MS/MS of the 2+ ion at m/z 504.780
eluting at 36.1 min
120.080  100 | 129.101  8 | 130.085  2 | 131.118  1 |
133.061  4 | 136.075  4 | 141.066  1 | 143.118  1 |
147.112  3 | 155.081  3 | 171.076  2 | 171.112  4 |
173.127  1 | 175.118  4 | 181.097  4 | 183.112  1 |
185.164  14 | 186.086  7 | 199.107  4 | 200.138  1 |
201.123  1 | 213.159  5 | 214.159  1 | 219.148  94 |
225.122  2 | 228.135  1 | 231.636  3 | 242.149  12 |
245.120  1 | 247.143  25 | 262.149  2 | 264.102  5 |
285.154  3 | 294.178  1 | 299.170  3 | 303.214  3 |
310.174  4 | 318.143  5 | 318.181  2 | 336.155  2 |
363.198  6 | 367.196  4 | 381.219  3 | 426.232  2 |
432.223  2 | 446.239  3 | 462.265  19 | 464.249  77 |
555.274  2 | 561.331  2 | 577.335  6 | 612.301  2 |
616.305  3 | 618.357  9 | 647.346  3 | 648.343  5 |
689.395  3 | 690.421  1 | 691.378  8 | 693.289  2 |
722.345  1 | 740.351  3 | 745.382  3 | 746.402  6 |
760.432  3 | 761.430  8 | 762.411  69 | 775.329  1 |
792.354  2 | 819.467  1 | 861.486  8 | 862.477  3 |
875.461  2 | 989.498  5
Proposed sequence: FVANIPGYK
Reliability: 0.99
Mods: none
Formula: C49H73N11O12
Theoretical neutral mass: 1007.5440 Da
Backbone bonds with an ion: 8 of 8
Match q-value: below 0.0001
Protein match: Proteasome subunit beta type-2 (pbs-4, P91477)
Protein positions: 174-182
Taxon: Caenorhabditis elegans
Observed mass: 1007.545 Da
Stretches of unproven order: none
Assigned peaks: 120.08 -> F immonium; 129.10 -> y1-H2O; 130.09 -> y1-NH3; 136.08 -> Y immonium; 143.12 -> VA-CO internal; 147.11 -> y1; 155.08 -> PG internal; 171.11 -> VA internal; 186.09 -> AN internal; 200.14 -> NI-CO internal; 219.15 -> a2; 228.14 -> NI internal; 247.14 -> b2; 285.15 -> VAN internal; 299.17 -> ANI internal; 310.17 -> y2; 318.14 -> PGY internal; 318.18 -> b3; 367.20 -> y3; 432.22 -> b4; 446.24 -> y4-H2O; 464.25 -> y4; 577.34 -> y5; 691.38 -> y6; 745.38 -> y7-NH3; 762.41 -> y7; 861.49 -> y8

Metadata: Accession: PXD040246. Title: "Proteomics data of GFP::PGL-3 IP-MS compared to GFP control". The biological material was derived from Caenorhabditis elegans. The proteins were cleaved with trypsin. Mass spectrometer Orbitrap Exploris 480, fragmentation HCD.